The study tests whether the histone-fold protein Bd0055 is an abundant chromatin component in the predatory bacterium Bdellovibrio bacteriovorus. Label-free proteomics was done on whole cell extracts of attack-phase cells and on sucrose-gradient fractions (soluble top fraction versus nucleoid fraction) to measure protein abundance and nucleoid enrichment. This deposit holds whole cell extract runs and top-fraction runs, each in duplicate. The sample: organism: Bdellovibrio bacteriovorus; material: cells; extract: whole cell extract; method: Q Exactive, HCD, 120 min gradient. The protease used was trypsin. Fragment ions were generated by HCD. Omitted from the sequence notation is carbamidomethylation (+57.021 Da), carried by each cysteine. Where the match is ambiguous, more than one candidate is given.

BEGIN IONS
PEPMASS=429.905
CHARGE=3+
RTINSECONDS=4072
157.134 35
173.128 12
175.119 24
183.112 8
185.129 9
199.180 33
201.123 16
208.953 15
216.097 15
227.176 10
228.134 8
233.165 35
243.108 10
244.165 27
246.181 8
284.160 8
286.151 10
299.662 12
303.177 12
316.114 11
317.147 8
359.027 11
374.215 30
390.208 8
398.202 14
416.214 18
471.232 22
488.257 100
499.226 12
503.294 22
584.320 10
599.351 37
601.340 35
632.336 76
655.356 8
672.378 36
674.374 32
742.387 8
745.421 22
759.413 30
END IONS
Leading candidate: VTTNISALNAQR 50% or VTTNISAINAQR 50%
Fragment annotation, taking the likeliest candidate:
  157.13 internal AL-CO
  173.13 a2
  175.12 y1
  183.11 b2-H2O
  185.13 internal AL
  201.12 b2
  216.10 internal TN
  228.13 internal NI
  284.16 b3-H2O
  286.15 y2-NH3
  303.18 y2
  317.15 internal TTN
  374.22 y3
  398.20 b4-H2O
  416.21 b4
  471.23 y4-NH3
  488.26 y4
  584.32 y5-NH3
  601.34 y5
  655.36 y6-NH3
  672.38 y6
  742.39 y7-NH3
  759.41 y7